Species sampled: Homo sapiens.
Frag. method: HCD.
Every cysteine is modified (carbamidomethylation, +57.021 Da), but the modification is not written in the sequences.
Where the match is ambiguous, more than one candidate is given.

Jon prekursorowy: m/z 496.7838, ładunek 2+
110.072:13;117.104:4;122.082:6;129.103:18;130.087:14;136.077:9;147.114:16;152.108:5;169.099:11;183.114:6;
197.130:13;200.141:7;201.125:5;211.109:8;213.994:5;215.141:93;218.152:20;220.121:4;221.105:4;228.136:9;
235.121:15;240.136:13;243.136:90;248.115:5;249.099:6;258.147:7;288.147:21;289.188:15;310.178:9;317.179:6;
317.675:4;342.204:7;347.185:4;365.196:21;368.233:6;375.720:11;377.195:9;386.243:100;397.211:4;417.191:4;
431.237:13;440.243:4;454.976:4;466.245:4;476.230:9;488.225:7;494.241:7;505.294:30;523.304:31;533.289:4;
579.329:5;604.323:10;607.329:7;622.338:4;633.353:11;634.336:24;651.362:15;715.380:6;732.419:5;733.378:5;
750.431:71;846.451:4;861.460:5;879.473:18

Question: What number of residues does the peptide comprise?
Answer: It contains 9 residues.

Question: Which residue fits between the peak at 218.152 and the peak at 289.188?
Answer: A residue mass of 71.037, that of alanine (A), matches the observed gap of 71.036.

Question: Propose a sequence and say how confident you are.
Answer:
#1 IQ[Deamidated]VQHPAAK (99%)

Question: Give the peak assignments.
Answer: y1 at 147.11 | y2 at 218.15 | y3 at 289.19 | y4 at 386.24 | y5 at 523.30 | y6 at 651.36 | y7 at 750.43 | y7++ at 375.72 | y8 at 879.47 | y8++ at 440.24 | b2 at 243.14 | b3 at 342.20 | b5 at 607.33 | b8 at 846.45 | y1-H2O at 129.10 | y1-NH3 at 130.09 | y2-H2O at 200.14 | y2-NH3 at 201.13 | y4-H2O at 368.23 | y6-NH3 at 634.34 | y6-NH3++ at 317.68 | a2 at 215.14 | a5 at 579.33 | int(PA) at 169.10 | int(VQ) at 228.14 | int(HP) at 235.12 | int(PAA) at 240.14 | int(VQH) at 365.20 | int(HPAA) at 377.20 | int(Q[Deamidated]VQH) at 494.24 | imm. H at 110.07

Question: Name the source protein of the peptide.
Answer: T-complex protein 1 subunit gamma (CCT3, P49368), residues 70 to 78.

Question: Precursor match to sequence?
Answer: Since the calculated m/z is 496.7798, the error works out to +8.0 ppm.

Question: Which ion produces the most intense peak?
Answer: The peak at m/z 386.243 comes from y4, that is, the last 4 residues (PAAK), charge 1+.